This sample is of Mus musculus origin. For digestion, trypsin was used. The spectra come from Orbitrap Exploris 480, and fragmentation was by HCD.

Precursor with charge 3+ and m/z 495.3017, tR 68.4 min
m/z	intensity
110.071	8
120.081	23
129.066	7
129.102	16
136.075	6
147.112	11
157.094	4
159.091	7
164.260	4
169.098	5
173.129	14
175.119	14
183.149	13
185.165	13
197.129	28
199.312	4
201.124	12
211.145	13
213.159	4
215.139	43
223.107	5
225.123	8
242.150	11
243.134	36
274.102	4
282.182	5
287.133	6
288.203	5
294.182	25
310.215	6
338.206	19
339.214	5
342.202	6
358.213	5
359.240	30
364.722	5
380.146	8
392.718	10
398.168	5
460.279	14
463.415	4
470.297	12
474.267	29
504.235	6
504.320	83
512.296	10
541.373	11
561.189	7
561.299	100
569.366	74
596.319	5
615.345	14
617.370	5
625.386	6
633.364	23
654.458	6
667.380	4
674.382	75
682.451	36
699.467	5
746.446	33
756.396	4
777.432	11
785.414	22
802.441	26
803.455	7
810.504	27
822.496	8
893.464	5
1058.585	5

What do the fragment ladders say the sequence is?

The precursor ion (m/z 495.3017, charge 3+) has a neutral mass of 1482.883 Da.

Start at 19.018 (water plus a proton) and follow the y series from the C-terminus:
y1 175.119: +156.101 = R
y2 288.203: +113.084 = L/I
y3 359.240: +71.037 = A
y4 474.267: +115.027 = D
y5 561.299: +87.032 = S
y6 674.382: +113.083 = L/I
y7 802.441: +128.059 = Q
End of the y ladder to MH+: 681.45 = a gap of unknown composition

The b series is read from the N-terminus and starts from a proton (1.007):
b 470.297: +469.290 = a gap of unknown composition
b 569.366: +99.069 = V
b 682.451: +113.085 = L/I
b 810.504: +128.053 = Q

Partial sequence: <469.290>VLQLSDALR. L = Leu or Ile.

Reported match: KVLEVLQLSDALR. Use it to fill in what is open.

KVLE weighs 469.290, for the gap of 469.290.
Its calculated mass is 1482.877 Da, and the precursor gives 1482.883.

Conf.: firm, 99%
Marked peaks:
173.129: internal-LS-CO
175.119: y1
185.165: internal-VL-CO
201.124: internal-LS
211.145: b2-NH3
213.159: internal-VL
215.139: internal-LE-CO
225.123: internal-LE-H2O
242.150: internal-LQ
243.134: internal-LE
274.102: internal-SDA
288.203: y2
342.202: internal-VLE
359.240: y3
392.718: y7-H2O 2+
470.297: b4
474.267: y4
541.373: a5
561.299: y5
569.366: b5
654.458: a6
674.382: y6
682.451: b6
785.414: y7-NH3
802.441: y7
810.504: b7